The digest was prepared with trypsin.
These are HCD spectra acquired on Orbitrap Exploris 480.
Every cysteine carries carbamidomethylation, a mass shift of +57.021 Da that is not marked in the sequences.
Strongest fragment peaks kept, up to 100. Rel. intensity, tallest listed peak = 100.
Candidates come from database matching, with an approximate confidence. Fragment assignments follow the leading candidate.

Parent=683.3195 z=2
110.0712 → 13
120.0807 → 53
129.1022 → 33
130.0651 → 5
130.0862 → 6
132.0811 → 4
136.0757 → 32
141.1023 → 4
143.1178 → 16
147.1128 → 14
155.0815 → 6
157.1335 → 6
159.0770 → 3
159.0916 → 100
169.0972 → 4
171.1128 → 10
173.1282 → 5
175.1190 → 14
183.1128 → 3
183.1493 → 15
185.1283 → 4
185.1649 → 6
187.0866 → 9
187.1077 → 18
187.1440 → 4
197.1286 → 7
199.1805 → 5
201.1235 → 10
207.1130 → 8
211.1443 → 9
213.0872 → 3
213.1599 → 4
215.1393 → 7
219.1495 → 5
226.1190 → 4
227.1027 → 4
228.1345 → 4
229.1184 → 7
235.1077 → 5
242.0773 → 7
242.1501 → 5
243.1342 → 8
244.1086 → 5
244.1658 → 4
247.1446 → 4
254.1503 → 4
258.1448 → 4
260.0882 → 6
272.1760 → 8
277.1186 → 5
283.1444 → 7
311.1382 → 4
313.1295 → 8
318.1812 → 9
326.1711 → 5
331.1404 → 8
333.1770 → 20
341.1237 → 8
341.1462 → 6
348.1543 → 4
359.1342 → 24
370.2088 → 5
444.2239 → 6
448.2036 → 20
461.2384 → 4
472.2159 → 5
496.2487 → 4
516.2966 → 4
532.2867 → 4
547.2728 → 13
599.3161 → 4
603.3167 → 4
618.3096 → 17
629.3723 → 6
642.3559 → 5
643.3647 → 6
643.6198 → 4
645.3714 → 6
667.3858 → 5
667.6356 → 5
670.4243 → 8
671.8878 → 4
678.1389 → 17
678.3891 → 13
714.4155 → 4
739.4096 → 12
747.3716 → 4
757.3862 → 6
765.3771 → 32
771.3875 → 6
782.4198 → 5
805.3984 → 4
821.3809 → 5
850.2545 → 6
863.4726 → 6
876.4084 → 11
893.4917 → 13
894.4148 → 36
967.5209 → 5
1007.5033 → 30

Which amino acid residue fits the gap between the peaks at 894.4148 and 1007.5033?
Here the gap is 113.0885, a match for leucine or isoleucine (L/I) with its residue mass of 113.0841.

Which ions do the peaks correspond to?
y(1) +K at 147.1128 | y(3) +GE at 333.1770 | y(4) +D at 448.2036 | y(5) +V at 547.2728 | y(6) +A at 618.3096 | y(7) +F at 765.3771 | y(8) +E at 894.4148 | y(9) +L at 1007.5033 | b(3) +N[Deamidated]GW at 359.1342 | b(4) +L at 472.2159 | y(1)-H2O at 129.1022 | y(1)-NH3 at 130.0862 | y(2)-H2O at 258.1448 | y(7)-H2O at 747.3716 | y(8)-H2O at 876.4084 | b(3)-H2O at 341.1237 | a(3) at 331.1404 | a(4) at 444.2239 | internal AV-CO at 143.1178 | internal AV at 171.1128 | internal LE-CO at 215.1393 | internal LE at 243.1342 | internal GW at 244.1086 | internal EF at 277.1186 | internal FAV at 318.1812 | internal EFA at 348.1543 | internal LEFA at 461.2384 | immonium F at 120.0807 | immonium W at 159.0916

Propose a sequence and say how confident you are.
N[Deamidated]GWLEFAVDGEK, very high

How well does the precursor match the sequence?
The calculated m/z comes out at 683.3197, for an error of -0.3 ppm.

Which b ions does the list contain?
b3 and b4.

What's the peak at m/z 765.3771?
The signal at m/z 765.3771 corresponds to y(7), namely the last 7 residues (FAVDGEK), charge 1+.